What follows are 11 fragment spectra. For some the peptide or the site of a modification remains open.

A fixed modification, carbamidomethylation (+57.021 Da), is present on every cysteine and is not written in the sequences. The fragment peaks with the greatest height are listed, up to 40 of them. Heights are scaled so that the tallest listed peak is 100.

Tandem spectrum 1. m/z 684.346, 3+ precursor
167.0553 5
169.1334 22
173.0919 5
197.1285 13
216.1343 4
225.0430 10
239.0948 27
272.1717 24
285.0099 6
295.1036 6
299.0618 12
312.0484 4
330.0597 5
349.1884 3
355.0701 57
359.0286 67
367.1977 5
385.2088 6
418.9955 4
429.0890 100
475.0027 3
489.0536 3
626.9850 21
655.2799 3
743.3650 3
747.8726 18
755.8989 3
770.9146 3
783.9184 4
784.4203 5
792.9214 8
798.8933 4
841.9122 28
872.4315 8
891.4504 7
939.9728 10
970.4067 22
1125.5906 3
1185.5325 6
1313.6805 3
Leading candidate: no reliable match

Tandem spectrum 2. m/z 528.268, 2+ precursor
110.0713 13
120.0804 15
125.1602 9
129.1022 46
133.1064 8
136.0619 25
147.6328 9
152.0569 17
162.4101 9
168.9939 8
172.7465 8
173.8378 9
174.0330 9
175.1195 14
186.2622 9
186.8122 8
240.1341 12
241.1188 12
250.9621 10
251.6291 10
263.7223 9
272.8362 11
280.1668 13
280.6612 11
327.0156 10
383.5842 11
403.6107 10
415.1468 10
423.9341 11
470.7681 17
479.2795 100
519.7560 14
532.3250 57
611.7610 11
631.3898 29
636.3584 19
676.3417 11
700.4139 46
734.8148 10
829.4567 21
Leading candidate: KES[Phospho]VPFLR
Confidence: firm, 99%
Matched intensity: 46% | Bonds covered: 3 of 7
Ion assignments:
120.0804,imm(F)
175.1195,y1
240.1341,b2-H2O
241.1188,b2-NH3
479.2795,p-H3PO4 2+
519.7560,p-NH3 2+
532.3250,y4
631.3898,y5
700.4139,y6-H3PO4
829.4567,y7-H3PO4

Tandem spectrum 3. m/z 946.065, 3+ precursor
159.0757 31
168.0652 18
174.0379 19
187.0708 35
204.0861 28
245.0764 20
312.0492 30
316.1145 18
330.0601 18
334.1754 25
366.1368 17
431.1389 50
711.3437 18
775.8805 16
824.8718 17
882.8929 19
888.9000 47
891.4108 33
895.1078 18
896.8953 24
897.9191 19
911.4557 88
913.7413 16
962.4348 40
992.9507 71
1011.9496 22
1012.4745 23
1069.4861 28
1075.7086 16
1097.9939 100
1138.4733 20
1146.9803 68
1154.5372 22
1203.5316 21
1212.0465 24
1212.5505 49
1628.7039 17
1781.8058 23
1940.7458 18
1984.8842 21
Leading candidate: unassigned

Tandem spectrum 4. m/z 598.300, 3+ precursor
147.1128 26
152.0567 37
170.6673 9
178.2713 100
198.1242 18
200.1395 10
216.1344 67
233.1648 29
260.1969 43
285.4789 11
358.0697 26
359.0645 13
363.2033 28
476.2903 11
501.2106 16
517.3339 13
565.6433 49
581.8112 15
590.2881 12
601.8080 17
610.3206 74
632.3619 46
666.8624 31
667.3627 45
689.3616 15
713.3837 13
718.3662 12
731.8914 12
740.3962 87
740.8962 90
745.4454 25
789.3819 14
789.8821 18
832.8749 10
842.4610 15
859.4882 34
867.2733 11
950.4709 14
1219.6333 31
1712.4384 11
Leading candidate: SKFLGS[Phospho]SFNIDKELK
Confidence: tentative, 60%
Next best: SKFLGSS[Phospho]FNIDKELK - tentative, 40%
Localization is not certain.
Ion assignments (best match):
147.1128,y1
198.1242,b2-H2O
216.1344,b2
260.1969,y2
363.2033,b3
476.2903,b4
517.3339,y4
565.6433,p-H3PO4 3+
581.8112,y10-H3PO4 2+
610.3206,y11-H3PO4 2+
632.3619,y5
666.8624,y12-H3PO4 2+
667.3627,y12-H3PO4 2+ M+1
689.3616,b7-H3PO4
718.3662,b13-H3PO4 2+
740.3962,y13-H3PO4 2+
740.8962,y13-H3PO4 2+ M+1
745.4454,y6
789.3819,y13 2+
789.8821,y13 2+ M+1
842.4610,y7-NH3
859.4882,y7
950.4709,b9-H3PO4
1219.6333,y11-H3PO4

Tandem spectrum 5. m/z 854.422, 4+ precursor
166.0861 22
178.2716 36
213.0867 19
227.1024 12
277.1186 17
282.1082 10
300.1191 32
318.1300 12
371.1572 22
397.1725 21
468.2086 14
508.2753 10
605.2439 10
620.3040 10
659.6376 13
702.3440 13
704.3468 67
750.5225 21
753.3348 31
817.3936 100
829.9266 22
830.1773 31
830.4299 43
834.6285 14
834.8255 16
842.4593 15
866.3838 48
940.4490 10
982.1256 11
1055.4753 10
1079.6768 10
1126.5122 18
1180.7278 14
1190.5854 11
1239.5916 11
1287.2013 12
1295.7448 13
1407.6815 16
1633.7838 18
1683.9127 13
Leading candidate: unknown

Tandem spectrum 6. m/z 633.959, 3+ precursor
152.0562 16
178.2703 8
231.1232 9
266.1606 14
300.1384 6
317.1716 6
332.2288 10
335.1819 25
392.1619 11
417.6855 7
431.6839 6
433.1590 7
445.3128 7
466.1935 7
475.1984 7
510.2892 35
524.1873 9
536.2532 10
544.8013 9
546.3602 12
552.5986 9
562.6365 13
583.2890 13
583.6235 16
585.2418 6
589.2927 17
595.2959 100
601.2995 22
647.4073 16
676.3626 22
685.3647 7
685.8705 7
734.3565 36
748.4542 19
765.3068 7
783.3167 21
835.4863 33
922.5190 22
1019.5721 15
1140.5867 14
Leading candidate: KHS[Phospho]PPSS[Phospho]PSSTTTLGKK
Confidence: good, 95%
Matched intensity: 53% | Bonds covered: 10 of 16
Ion assignments:
266.1606,b2
332.2288,y3
335.1819,b3-H3PO4
392.1619,b7-H3PO4 2+
433.1590,b3
445.3128,y4
510.2892,y10 2+
524.1873,b9-H2O 2+
544.8013,y11-H3PO4 2+
546.3602,y5
601.2995,p-H3PO4 3+
647.4073,y6
685.3647,y14-H3PO4 2+
685.8705,y14-H3PO4 2+ M+1
734.3565,y14 2+
748.4542,y7
783.3167,b7-H3PO4
835.4863,y8
922.5190,y9
1019.5721,y10

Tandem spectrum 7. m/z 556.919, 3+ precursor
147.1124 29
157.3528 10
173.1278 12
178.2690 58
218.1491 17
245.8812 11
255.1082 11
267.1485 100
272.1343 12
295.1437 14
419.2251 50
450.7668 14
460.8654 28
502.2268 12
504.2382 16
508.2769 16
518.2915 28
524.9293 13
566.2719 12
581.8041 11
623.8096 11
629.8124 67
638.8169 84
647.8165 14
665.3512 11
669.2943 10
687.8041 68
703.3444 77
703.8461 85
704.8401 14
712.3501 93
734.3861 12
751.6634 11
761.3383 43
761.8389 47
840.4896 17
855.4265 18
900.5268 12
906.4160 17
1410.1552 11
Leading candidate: FFDRPSSS[Phospho]FVSNAK
Confidence: speculative, 35%
Next best: FFDRPSS[Phospho]SFVSNAK - speculative, 35%; FFDRPS[Phospho]SSFVSNAK - speculative, 30%
Localization is not certain.
Ion assignments (best match):
147.1124,y1
218.1491,y2
267.1485,a2
272.1343,DR internal
295.1437,b2
419.2251,y4
518.2915,y5
566.2719,b4
638.8169,y12-H3PO4 2+
687.8041,y12 2+
712.3501,y13-H3PO4 2+
734.3861,y7-H3PO4
761.3383,y13 2+
761.8389,y13 2+ M+1
906.4160,b8-H3PO4

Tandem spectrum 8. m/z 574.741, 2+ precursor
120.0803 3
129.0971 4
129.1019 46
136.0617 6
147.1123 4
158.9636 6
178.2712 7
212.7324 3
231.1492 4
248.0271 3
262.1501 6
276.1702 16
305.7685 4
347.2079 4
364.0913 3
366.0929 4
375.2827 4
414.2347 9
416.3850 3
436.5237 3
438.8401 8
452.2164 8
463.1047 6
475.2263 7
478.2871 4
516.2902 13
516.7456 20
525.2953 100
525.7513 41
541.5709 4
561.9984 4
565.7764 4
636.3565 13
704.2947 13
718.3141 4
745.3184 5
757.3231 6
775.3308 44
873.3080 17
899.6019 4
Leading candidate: FKANDGSS[Phospho]SR
Confidence: tentative, 55%
Next best: FKANDGS[Phospho]SSR - speculative, 35%
Localization is not certain.
Ion assignments (best match):
120.0803,imm(F)
262.1501,y2
276.1702,b2
347.2079,b3
452.2164,y9-H3PO4 2+
475.2263,y5-H3PO4
525.7513,p-H3PO4 2+
704.2947,y7-H3PO4
775.3308,y8-H3PO4
873.3080,y8

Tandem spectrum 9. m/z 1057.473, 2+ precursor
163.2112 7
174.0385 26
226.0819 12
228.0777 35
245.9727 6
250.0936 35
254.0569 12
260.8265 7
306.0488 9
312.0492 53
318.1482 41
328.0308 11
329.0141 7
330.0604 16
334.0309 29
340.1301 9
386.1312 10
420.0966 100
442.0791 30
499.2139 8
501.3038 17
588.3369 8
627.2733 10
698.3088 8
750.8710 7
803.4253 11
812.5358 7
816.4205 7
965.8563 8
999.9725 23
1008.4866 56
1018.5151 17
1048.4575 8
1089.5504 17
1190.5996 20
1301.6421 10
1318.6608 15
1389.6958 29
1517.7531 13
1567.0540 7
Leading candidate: S[Phospho]NSDLQAQTASQSQSPEKK
Confidence: good, 90%
Next best: SNS[Phospho]DLQAQTASQSQSPEKK - speculative, 10%
Localization is not certain.
Matched intensity: 35% | Bonds covered: 9 of 18
Ion assignments (best match):
254.0569,a2
386.1312,b4-H3PO4
499.2139,b5-H3PO4
501.3038,y4
588.3369,y5
627.2733,b6-H3PO4
698.3088,b7-H3PO4
750.8710,y14-NH3 2+
803.4253,y7
1008.4866,p-H3PO4 2+
1018.5151,y9
1089.5504,y10
1190.5996,y11
1301.6421,y12-NH3
1318.6608,y12
1389.6958,y13
1517.7531,y14

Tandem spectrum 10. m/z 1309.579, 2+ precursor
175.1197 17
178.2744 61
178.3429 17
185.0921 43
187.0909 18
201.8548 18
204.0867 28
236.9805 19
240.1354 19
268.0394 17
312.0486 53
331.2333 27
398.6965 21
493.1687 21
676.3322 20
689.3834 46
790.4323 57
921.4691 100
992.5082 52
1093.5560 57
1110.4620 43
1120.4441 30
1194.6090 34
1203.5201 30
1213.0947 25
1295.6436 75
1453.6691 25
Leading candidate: none found

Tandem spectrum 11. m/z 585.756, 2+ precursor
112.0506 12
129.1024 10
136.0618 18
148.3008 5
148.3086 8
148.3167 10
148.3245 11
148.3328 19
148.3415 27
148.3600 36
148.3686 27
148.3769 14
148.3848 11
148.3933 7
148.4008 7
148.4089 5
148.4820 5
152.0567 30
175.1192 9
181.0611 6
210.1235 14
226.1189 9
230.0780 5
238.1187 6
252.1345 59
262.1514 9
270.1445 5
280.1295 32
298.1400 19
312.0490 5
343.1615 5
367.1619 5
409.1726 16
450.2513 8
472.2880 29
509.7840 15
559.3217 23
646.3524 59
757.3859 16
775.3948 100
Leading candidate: [Acetyl]-SS[Phospho]VESSPISR
Confidence: tentative, 50%
Next best: [Acetyl]-S[Phospho]SVESSPISR - tentative, 45%
Localization is not certain.
Ion assignments (best match):
175.1192,y1
262.1514,y2
298.1400,b3-H3PO4
472.2880,y4
559.3217,y5
646.3524,y6
757.3859,y7-H2O
775.3948,y7

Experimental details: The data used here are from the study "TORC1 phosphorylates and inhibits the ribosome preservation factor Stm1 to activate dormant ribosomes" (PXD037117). Organisms in this study: Saccharomyces cerevisiae and Homo sapiens. Instrument | Orbitrap Fusion Lumos.